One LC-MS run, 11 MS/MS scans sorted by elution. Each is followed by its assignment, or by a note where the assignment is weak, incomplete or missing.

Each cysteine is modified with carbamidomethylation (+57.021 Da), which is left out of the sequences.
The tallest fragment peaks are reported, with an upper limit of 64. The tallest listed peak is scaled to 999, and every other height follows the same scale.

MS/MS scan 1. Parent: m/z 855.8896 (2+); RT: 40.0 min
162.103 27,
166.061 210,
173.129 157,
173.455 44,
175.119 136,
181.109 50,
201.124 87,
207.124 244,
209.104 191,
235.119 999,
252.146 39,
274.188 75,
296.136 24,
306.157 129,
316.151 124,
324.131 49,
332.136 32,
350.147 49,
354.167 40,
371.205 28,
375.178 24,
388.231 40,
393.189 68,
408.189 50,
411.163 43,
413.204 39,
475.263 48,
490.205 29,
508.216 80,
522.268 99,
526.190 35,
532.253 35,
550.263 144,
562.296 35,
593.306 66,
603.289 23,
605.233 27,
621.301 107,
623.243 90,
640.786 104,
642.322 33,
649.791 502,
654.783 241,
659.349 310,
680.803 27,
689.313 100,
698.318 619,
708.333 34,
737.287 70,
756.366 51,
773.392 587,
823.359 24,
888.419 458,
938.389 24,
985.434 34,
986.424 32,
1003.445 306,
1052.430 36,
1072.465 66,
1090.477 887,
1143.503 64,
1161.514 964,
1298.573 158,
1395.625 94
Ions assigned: 175.119: y1 +R, 274.188: y2 +V, 388.231: y3 +N, 475.263: y4 +S, 562.296: y5 +S, 659.349: y6 +P, 773.392: y7 +N, 888.419: y8 +D, 1003.445: y9 +N[+0.9840], 1090.477: y10 +S, 1161.514: y11 +A, 1298.573: y12 +H, 649.791: y12++, 1395.625: y13 +P, 698.318: y13++, 201.124: b2 +SL, 316.151: b3 +D, 413.204: b4 +P, 550.263: b5 +H, 621.301: b6 +A, 708.333: b7 +S, 823.359: b8 +N[+0.9840], 938.389: b9 +D, 1052.430: b10 +N, 371.205: y3-NH3, 642.322: y6-NH3, 756.366: y7-NH3, 985.434: y9-H2O, 986.424: y9-NH3, 1072.465: y10-H2O, 1143.503: y11-H2O, 640.786: y12-H2O++, 689.313: y13-H2O++, 532.253: b5-H2O, 603.289: b6-H2O, 173.129: a2, 522.268: a5, 593.306: a6, 181.109: HA-CO internal, 207.124: PH-CO internal, 209.104: HA internal, 235.119: PH internal, 296.136: HAS internal, 306.157: PHA internal, 350.147: DPH internal, 393.189: PHAS internal, 411.163: HASN[+0.9840] internal, 508.216: PHASN[+0.9840] internal, 623.243: PHASN[+0.9840]D internal
ID: SLDPHASN[+0.9840]DNPSSNVR (prob. 99%)
Backbone bonds with an ion: 14 of 15 | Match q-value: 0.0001

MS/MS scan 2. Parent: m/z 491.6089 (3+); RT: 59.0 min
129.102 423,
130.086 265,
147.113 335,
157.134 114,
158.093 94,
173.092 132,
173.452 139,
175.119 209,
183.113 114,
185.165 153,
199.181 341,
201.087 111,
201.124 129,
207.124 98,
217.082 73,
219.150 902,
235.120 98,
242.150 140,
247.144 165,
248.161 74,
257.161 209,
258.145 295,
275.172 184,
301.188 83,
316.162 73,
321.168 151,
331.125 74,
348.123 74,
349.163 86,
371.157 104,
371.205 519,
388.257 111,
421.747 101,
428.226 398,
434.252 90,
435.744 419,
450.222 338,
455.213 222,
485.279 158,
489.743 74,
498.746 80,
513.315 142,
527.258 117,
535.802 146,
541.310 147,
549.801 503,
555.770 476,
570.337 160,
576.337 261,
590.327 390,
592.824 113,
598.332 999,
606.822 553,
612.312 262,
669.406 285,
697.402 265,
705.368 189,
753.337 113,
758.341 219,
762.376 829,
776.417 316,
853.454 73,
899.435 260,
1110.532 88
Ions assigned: 147.113: y1 +K, 275.172: y2 +Q, 388.257: y3 +I, 576.337: y5 +ST, 776.417: y7 +AE, 371.205: b3 +RVN[+0.9840], 428.226: b4 +G, 541.310: b5 +I, 598.332: b6 +G, 697.402: b7 +V, 129.102: y1-H2O, 130.086: y1-NH3, 257.161: y2-H2O, 258.145: y2-NH3, 513.315: a5, 570.337: a6, 669.406: a7
ID: RVN[+0.9840]GIGVAESTIQK (prob. 90%)
Backbone bonds with an ion: 9 of 13

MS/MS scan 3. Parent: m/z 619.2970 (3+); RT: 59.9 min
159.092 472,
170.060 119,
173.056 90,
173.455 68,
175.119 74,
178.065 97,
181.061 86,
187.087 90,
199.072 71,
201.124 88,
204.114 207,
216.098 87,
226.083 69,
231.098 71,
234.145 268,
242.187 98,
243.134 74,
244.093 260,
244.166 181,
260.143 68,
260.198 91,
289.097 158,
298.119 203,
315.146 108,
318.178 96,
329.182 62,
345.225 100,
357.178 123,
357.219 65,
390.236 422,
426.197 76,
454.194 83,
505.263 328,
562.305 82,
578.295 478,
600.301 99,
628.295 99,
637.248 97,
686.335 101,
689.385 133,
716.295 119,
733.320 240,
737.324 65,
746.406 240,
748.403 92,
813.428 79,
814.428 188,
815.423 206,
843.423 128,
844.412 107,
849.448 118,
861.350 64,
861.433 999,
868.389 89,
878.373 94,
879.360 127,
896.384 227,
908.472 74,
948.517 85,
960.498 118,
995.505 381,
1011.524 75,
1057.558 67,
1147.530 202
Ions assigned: 234.145: y2 +SK, 390.236: y4 +GV, 505.263: y5 +D, 689.385: y7 +AL, 746.406: y8 +G, 861.433: y9 +N[+0.9840], 960.498: y10 +V, 260.143: b2 +MK, 733.320: b6, 896.384: b7 +Y, 843.423: y9-H2O, 844.412: y9-NH3, 716.295: b6-NH3, 878.373: b7-H2O, 879.360: b7-NH3, 868.389: a7, 244.093: N[+0.9840]GA internal, 357.178: N[+0.9840]GAL internal
ID: MKTEENYVN[+0.9840]GALDGVSK (prob. 90%)
Backbone bonds with an ion: 9 of 16

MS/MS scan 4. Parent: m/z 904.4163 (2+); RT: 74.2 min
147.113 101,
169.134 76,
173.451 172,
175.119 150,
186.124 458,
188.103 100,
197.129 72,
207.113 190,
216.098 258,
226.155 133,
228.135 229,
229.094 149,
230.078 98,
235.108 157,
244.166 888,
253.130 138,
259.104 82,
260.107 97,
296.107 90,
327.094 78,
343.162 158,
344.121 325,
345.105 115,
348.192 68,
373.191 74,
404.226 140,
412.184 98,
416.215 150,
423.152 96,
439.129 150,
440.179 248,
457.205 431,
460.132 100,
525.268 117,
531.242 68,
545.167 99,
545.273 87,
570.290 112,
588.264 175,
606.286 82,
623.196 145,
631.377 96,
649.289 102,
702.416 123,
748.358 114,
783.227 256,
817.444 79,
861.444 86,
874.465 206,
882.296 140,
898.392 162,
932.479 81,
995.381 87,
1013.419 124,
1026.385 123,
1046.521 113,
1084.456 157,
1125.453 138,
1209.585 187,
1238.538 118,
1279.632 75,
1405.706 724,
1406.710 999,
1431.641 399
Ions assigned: 147.113: y1 +K, 244.166: y2 +P, 416.215: y4 +GD, 531.242: y5 +N[+0.9840], 588.264: y6 +G, 1026.385: y9 +CYD, 1125.453: y10 +V, 1238.538: y11 +I, 228.135: b2 +IN, 457.205: b4 +ND, 570.290: b5 +I, 226.155: y2-H2O, 440.179: b4-NH3, 230.078: GN[+0.9840]G internal, 343.162: NDI internal, 344.121: NND internal, 345.105: DGN[+0.9840]G internal, 373.191: IVC internal, 439.129: CYD internal
ID: INNDIIVCYDGN[+0.9840]GDPK (prob. 98%)
Backbone bonds with an ion: 10 of 15 | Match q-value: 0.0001

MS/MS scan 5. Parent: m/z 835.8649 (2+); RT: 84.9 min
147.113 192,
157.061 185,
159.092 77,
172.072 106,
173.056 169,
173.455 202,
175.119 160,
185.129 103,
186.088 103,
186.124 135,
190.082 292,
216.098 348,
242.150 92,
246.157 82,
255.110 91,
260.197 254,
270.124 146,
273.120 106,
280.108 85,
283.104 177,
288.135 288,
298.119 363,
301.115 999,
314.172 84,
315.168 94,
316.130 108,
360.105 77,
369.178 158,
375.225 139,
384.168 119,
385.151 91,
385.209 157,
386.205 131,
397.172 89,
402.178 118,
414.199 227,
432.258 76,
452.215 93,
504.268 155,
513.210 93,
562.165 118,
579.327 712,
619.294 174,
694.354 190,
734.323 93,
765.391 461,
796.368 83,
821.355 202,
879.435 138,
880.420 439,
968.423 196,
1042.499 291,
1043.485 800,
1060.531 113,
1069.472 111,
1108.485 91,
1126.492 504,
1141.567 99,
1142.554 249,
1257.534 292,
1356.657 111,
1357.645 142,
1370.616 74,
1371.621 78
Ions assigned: 147.113: y1 +K, 260.197: y2 +L, 375.225: y3 +D, 504.268: y4 +E, 619.294: y5 +D, 734.323: y6 +D, 821.355: y7 +S, 968.423: y8 +F, 1069.472: y9 +T, 1126.492: y10 +G, 1257.534: y11 +M, 1370.616: y12 +L, 173.056: b2 +N[+0.9840]G, 301.115: b3 +Q, 414.199: b4 +L, 402.178: y7-H2O++, 1108.485: y10-H2O, 283.104: b3-H2O, 397.172: b4-NH3, 273.120: a3, 386.205: a4, 360.105: DDE internal, 1371.621: y12 M+1
ID: N[+0.9840]GQLMGTFSDDEDLK (prob. 95%)
Backbone bonds with an ion: 13 of 14 | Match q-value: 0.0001

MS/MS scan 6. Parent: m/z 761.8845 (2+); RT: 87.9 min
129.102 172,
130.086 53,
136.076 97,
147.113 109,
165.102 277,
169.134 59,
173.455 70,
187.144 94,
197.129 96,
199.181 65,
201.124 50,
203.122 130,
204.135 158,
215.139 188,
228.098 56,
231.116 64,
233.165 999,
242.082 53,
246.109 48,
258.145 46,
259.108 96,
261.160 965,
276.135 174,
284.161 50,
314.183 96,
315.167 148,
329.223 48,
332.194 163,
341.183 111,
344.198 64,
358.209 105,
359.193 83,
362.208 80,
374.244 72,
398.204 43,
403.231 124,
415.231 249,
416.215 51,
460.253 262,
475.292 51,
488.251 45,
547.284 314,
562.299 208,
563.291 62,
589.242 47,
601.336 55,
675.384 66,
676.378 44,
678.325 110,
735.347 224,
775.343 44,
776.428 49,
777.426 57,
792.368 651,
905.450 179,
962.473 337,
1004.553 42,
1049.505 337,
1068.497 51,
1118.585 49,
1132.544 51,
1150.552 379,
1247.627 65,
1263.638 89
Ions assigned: 147.113: y1 +K, 358.209: y3 +PN, 415.231: y4 +G, 562.299: y5 +F, 675.384: y6 +I, 776.428: y7 +T, 1118.585: y10 +NN[+0.9840]L, 1247.627: y11 +E, 276.135: b2 +FQ, 129.102: y1-H2O, 130.086: y1-NH3, 341.183: y3-NH3, 398.204: y4-NH3, 259.108: b2-NH3, 344.198: TIF-H2O internal, 362.208: TIF internal, 475.292: LTIF internal
ID: FQENN[+0.9840]LTIFGPNK (prob. 85%); else FQEN[+0.9840]NLTIFGPNK (prob. 10%)
The fragments leave the site open.
Backbone bonds with an ion: 8 of 12 | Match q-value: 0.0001

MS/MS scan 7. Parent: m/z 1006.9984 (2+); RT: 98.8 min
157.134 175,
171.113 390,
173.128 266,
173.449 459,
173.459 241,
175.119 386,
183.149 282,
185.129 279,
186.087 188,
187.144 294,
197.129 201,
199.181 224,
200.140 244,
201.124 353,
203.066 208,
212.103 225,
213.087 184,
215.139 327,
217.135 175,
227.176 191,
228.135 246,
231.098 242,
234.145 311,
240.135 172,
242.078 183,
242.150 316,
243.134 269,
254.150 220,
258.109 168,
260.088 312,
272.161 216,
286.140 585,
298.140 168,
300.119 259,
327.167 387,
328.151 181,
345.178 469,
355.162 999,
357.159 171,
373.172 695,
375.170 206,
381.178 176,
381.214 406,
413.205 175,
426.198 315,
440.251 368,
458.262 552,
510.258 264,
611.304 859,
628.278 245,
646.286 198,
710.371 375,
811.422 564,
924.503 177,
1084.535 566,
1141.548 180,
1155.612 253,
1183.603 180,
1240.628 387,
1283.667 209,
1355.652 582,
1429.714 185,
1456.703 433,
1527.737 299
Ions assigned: 234.145: y2 +SK, 381.214: y3 +F, 510.258: y4 +E, 611.304: y5 +T, 710.371: y6 +V, 811.422: y7 +T, 924.503: y8 +L, 1084.535: y9 +C, 1183.603: y10 +V, 1240.628: y11 +G, 1355.652: y12 +N[+0.9840], 1456.703: y13 +T, 1527.737: y14 +A, 171.113: b2 +LG, 286.140: b3 +D, 373.172: b4 +S, 355.162: b4-H2O, 345.178: a4, 157.134: IA-CO internal, 173.128: SI-CO internal, 185.129: IA internal, 187.144: LT-CO internal, 197.129: LT-H2O internal, 201.124: SI internal, 203.066: DS internal, 213.087: TE-H2O internal, 215.139: LT internal, 231.098: TE internal, 242.078: GDS-H2O internal, 254.150: SIA-H2O internal, 260.088: GDS internal, 272.161: SIA internal, 357.159: CLT-H2O internal, 375.170: CLT internal
ID: LGDSIATN[+0.9840]GVCLTVTEFSK (prob. 90%)
Backbone bonds with an ion: 16 of 18

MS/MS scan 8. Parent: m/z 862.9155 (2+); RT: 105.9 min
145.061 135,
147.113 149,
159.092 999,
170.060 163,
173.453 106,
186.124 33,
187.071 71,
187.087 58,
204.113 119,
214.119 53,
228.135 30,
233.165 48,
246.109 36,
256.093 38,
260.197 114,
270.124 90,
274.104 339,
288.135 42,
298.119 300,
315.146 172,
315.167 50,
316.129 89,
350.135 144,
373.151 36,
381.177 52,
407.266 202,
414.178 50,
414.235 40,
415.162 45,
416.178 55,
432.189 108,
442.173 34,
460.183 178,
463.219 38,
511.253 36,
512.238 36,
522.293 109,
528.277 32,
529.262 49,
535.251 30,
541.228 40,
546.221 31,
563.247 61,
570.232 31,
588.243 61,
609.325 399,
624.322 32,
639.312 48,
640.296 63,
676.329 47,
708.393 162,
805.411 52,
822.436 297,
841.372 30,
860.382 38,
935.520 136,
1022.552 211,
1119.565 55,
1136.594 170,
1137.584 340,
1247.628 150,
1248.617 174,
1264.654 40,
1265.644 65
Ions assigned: 147.113: y1 +K, 260.197: y2 +I, 407.266: y3 +F, 522.293: y4 +D, 609.325: y5 +S, 708.393: y6 +V, 822.436: y7 +N, 935.520: y8 +I, 1022.552: y9 +S, 1136.594: y10 +N, 1264.654: y11 +Q, 145.061: b2 +SG, 274.104: b3 +E, 460.183: b4 +W, 588.243: b5 +Q, 805.411: y7-NH3, 1119.565: y10-NH3, 1247.628: y11-NH3, 624.322: y11-NH3++, 256.093: b3-H2O, 442.173: b4-H2O, 570.232: b5-H2O, 246.109: a3, 432.189: a4, 186.124: NV-CO internal, 187.071: GE internal, 214.119: NV internal, 228.135: IN internal, 288.135: EW-CO internal, 298.119: EW-H2O internal, 315.146: WQ internal, 315.167: NSI internal, 316.129: EW internal, 350.135: SDF internal, 373.151: GEW internal, 414.235: SINV internal, 416.178: NVSD internal, 463.219: SDFI internal, 159.092: W immonium
ID: SGEWQNSINVSDFIK selected as M+1 (prob. 65%); else SGEWQN[+0.9840]SINVSDFIK (prob. 25%)
The extra dalton could be deamidation or an isotope peak.

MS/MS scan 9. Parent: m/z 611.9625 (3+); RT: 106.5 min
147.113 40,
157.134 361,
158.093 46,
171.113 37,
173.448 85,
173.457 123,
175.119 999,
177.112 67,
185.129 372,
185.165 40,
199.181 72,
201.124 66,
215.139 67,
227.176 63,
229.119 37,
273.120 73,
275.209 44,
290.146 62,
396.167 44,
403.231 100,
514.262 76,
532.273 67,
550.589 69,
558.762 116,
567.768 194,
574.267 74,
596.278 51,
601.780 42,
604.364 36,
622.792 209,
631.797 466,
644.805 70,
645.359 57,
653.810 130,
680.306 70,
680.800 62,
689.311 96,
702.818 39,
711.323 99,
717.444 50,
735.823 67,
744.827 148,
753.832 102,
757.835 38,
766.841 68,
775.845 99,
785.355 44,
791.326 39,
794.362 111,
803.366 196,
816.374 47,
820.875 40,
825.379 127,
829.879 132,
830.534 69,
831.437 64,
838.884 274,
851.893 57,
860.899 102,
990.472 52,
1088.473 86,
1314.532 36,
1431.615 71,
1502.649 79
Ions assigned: -
ID: not identified

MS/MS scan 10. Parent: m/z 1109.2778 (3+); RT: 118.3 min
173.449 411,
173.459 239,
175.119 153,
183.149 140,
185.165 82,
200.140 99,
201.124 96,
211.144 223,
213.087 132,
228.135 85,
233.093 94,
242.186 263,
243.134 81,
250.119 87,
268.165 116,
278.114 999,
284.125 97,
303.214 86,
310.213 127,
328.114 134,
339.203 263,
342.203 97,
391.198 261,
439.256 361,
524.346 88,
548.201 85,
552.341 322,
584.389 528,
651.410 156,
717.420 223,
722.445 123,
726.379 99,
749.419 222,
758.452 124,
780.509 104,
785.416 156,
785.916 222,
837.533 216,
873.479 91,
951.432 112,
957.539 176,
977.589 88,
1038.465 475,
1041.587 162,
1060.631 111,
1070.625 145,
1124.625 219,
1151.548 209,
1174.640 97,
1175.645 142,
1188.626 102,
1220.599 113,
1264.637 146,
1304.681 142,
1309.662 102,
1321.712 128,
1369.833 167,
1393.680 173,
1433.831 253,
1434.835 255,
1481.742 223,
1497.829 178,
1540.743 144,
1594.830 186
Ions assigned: 303.214: y2 +RK, 584.389: y5 +PAI, 780.509: y7 +PV, 837.533: y8 +G, 1041.587: y10 +GM[+15.9949], 278.114: b2 +YN, 391.198: b3 +L, 957.539: b8, 1070.625: b9 +I, 200.140: y3-NH3++, 977.589: y10-CH4SO, 1174.640: y24-H2O++, 250.119: a2, 268.165: VPA internal, 310.213: PLV internal, 342.203: LVE internal, 439.256: PLVE internal, 552.341: PLVEI internal, 651.410: PLVEIV internal
ID: YNLKPLVEIVATGTGGVDPLIMGM[+15.9949]GPVPAIRK selected as M+3 (prob. 85%); else YNLKPLVEIVATGTGGVDPLIM[+15.9949]GMGPVPAIRK selected as M+3 (prob. 5%)
The fragments leave the site open.
Backbone bonds with an ion: 9 of 31 | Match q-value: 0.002

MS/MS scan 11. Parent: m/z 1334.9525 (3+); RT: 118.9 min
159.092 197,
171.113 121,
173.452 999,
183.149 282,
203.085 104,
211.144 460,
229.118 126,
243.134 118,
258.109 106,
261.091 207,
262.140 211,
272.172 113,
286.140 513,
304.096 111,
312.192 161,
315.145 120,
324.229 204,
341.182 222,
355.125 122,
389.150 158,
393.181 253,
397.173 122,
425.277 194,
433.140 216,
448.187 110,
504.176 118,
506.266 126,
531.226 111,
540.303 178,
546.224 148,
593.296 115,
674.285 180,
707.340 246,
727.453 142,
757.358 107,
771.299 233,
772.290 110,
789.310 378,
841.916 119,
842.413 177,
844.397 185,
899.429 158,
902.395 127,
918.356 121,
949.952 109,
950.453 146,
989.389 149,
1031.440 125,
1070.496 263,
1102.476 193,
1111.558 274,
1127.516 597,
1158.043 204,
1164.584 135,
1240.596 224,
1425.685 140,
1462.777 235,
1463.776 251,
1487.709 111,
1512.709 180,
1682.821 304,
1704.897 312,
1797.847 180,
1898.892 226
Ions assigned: 262.140: y2 +DK, 393.181: y3 +M, 506.266: y4 +I, 593.296: y5 +S, 707.340: y6 +N, 844.397: y7 +H, 1070.496: y9 +PE, 1127.516: y10 +G, 1240.596: y11 +L, 1425.685: y13 +GQ, 1512.709: y14 +S, 1682.821: y16 +GI, 841.916: y16++, 1797.847: y17 +N[+0.9840], 899.429: y17++, 1898.892: y18 +T, 949.952: y18++, 1111.558: y21++ +PLI, 171.113: b2 +IG, 286.140: b3 +D, 546.224: b5 +ME, 674.285: b6 +Q, 789.310: b7 +D, 902.395: b8 +L, 1031.440: b9 +E, 1102.476: b10 +A, 771.299: b7-H2O, 772.290: b7-NH3, 183.149: PL-CO internal, 203.085: AM internal, 211.144: PL internal, 229.118: DL internal, 243.134: LE internal, 258.109: EQ internal, 261.091: ME internal, 304.096: GDM internal, 312.192: TPL internal, 324.229: PLI internal, 389.150: MEQ internal, 425.277: TPLI internal, 433.140: GDME internal, 504.176: DMEQ internal, 540.303: PLITN[+0.9840] internal, 842.413: y16++ M+1, 950.453: y18++ M+1
ID: IGDMEQDLEAMSGTMATPLITN[+0.9840]GISGQLGPEHNSIMDK (prob. 90%)
Backbone bonds with an ion: 23 of 37

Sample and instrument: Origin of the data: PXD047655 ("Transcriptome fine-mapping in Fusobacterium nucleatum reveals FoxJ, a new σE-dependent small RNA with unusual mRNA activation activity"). This one is from Fusobacterium nucleatum subsp. nucleatum ATCC 23726. Digest: trypsin. Fragmentation was carried out by HCD, with Orbitrap Fusion as the instrument.